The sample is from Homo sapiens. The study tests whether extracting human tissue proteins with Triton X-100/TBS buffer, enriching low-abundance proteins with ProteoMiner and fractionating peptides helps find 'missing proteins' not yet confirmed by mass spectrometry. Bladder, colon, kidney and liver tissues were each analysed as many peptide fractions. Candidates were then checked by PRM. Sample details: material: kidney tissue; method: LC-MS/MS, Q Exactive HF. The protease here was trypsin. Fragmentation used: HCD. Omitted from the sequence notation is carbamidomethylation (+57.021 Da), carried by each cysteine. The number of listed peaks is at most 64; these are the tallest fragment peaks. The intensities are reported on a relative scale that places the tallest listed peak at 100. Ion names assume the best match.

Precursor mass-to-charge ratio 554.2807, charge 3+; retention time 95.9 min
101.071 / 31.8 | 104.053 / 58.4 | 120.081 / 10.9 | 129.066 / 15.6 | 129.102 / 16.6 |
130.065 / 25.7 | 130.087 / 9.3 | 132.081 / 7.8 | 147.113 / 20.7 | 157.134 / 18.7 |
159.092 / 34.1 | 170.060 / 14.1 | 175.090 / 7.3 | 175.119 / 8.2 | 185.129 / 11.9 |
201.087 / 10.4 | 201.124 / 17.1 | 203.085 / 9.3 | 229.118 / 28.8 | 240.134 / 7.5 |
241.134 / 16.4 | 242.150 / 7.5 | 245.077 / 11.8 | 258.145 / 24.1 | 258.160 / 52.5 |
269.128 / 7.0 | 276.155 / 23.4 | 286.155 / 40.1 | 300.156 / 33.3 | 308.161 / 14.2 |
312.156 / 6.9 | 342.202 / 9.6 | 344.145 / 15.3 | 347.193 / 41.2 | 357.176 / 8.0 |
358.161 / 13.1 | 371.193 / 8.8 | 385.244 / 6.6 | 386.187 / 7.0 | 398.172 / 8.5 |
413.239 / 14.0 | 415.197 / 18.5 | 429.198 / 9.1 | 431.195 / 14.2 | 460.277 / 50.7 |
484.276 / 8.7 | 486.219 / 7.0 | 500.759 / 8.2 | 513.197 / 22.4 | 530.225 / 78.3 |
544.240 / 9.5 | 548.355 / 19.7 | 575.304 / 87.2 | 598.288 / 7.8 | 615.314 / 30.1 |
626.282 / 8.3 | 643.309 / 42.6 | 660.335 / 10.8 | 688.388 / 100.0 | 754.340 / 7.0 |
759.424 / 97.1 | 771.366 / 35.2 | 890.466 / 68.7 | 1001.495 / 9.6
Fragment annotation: 147.113 [y1 +K] | 276.155 [y2 +E] | 347.193 [y3 +A] | 460.277 [y4 +L] | 575.304 [y5 +D] | 688.388 [y6 +I] | 759.424 [y7 +A] | 890.466 [y8 +M] | 286.155 [b2 +WV] | 415.197 [b3 +E] | 530.225 [b4 +D] | 643.309 [b5 +I] | 771.366 [b6 +Q] | 129.102 [y1-H2O] | 130.087 [y1-NH3] | 258.145 [y2-H2O] | 1001.495 [y9-NH3] | 500.759 [y9-H2O^2] | 615.314 [y11-NH3^2] | 754.340 [b6-NH3] | 258.160 [a2] | 157.134 [internal AI-CO] | 175.090 [internal MA-CO] | 185.129 [internal AI] | 201.087 [internal AE] | 201.124 [internal VE-CO] | 203.085 [internal MA] | 229.118 [internal VE] | 242.150 [internal IQ] | 245.077 [internal ED] | 300.156 [internal AID] | 342.202 [internal IDL] | 344.145 [internal VED] | 357.176 [internal DIQ] | 358.161 [internal EDI] | 413.239 [internal AIDL] | 429.198 [internal DLAE] | 431.195 [internal MAID] | 486.219 [internal EDIQ] | 101.071 [imm. Q] | 104.053 [imm. M] | 159.092 [imm. W]
Best hit: WVEDIQMAIDLAEK (confidence 99%)
Mods: none; Monoisotopic mass: 1659.8178 Da; Error: +1.5 ppm; Backbone bonds with an ion: 12 of 13; Organism: Homo sapiens; Observed mass: 1659.820 Da